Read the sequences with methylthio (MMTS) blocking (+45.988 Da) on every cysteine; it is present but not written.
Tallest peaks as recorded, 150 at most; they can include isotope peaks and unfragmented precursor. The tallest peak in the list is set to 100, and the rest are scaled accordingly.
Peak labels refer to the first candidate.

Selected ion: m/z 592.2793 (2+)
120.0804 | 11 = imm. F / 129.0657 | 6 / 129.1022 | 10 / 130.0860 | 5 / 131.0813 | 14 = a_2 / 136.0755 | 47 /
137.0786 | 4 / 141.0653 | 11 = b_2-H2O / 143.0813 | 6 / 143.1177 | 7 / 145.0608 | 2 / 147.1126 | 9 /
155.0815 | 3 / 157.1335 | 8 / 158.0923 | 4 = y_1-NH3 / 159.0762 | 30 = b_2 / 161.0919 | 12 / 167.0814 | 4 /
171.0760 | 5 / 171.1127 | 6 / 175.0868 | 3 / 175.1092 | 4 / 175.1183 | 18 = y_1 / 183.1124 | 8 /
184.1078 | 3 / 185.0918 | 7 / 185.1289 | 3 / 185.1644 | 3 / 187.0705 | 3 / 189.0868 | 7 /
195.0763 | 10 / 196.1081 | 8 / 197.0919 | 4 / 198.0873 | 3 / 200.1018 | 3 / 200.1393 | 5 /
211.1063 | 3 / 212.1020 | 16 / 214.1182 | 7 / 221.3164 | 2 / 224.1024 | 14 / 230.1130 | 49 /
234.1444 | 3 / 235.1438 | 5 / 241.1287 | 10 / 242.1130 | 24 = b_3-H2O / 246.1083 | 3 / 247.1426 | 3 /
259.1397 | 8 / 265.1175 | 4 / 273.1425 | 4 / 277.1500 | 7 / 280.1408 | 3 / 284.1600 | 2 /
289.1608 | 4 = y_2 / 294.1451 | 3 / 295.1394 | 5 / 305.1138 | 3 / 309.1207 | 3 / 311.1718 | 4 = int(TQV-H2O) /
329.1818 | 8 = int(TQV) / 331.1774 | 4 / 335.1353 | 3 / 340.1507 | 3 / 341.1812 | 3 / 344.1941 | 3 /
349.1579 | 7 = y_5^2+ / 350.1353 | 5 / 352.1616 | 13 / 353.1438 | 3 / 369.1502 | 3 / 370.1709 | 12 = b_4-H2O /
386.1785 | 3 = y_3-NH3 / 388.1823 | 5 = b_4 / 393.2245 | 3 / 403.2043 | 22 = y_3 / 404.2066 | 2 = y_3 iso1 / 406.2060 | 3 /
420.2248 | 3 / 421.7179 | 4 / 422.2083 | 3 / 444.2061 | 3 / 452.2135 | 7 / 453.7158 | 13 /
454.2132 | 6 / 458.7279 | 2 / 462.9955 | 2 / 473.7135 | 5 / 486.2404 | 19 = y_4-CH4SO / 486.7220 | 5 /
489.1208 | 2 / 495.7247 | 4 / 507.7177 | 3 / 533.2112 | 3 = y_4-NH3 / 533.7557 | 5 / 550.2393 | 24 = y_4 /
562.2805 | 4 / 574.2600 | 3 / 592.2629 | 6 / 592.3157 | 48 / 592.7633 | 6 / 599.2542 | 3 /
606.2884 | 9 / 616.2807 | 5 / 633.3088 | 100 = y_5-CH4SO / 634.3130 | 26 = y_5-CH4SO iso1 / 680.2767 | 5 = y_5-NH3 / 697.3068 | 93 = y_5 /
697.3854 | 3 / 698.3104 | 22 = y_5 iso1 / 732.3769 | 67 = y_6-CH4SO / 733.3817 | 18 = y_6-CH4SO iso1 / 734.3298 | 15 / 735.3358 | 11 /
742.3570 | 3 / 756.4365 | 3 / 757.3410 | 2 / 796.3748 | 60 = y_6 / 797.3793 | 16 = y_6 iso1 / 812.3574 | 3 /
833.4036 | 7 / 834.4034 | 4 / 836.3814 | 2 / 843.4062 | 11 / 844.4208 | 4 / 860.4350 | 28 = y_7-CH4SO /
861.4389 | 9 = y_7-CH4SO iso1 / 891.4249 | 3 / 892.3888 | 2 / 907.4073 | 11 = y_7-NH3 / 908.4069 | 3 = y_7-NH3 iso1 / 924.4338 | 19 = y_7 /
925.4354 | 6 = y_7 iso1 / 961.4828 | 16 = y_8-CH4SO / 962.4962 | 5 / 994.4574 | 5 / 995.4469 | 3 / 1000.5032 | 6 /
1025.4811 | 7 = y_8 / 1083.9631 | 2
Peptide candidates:
1) GTTQVFM[Oxidation]NNR: 0.99
Elemental formula: C48H78N16O17S
Mass error: -0.9 ppm
Bond coverage: 8 of 9
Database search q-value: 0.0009
Protein: Uncharacterized protein (AXG93_3384s1030, A0A176WEW8)
Residues: 812-821
Protein's organism: Marchantia polymorpha
Order not fixed by the main ion series: G1-T2

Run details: The sample analysed here came from Marchantia polymorpha. Enzymatic digestion was performed using trypsin. Fragment spectra were generated by HCD and measured on Orbitrap Exploris 480.